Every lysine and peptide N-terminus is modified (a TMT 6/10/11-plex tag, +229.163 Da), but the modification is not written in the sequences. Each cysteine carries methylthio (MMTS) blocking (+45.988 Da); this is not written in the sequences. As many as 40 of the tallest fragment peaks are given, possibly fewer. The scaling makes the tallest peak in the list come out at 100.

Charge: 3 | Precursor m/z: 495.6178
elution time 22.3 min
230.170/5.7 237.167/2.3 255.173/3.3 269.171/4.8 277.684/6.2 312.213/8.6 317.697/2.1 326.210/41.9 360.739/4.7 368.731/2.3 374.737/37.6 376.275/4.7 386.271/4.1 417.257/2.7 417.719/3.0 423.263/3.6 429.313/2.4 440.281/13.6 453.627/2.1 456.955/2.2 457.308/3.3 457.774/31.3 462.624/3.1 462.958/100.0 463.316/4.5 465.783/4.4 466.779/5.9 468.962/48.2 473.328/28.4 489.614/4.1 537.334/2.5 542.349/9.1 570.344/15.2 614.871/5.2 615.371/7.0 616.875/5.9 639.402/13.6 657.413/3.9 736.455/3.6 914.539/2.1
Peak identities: 376.275: y1 +K | 473.328: y2 +P | 237.167: y2²⁺ | 417.719: y5²⁺ +PPS[Phospho] | 386.271: b1 +R | 457.308: b2 +A | 277.684: b3²⁺ +P | 326.210: b4²⁺ +P | 374.737: b5²⁺ +P | 423.263: b6²⁺ +P | 542.349: y3-H3PO4 | 639.402: y4-H3PO4 | 736.455: y5-H3PO4 | 368.731: y5-H3PO4²⁺ | 417.257: y6-H3PO4²⁺ | 465.783: y7-H3PO4²⁺ | 440.281: b2-NH3 | 537.334: b3-NH3 | 269.171: b3-NH3²⁺ | 317.697: b4-NH3²⁺ | 914.539: b7-H3PO4 | 457.774: b7-H3PO4²⁺ | 429.313: a2 | 462.958: precursor-H3PO4³⁺ | 489.614: precursor-H2O³⁺ | 230.170: intact tag
Leading candidate: RAPPPPS[Phospho]PK
Match confidence: secure, 99%
Calculated monoisotopic mass: 1483.8318 Da | Mass error: -0.2 ppm | Matched intensity: 74% | Backbone bonds with an ion: 8 of 8 | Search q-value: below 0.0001 | From protein: Protein cordon-bleu (Cobl, Q5NBX1) | Residues: 326-334 | Precursor neutral mass: 1483.832 Da | Order not shown by the fragments: none

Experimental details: Organism of origin: Mus musculus. Recorded for this sample: strain: C57BL/6J; material: quadriceps muscle; extract: TiO2 phosphopeptide enrichment (acetyl-lysine flow-through); sex: female; mixed groups: young, aged, aged + Corylin, pooled reference. Proteolysis: trypsin. Acquisition was done on Orbitrap Fusion Lumos.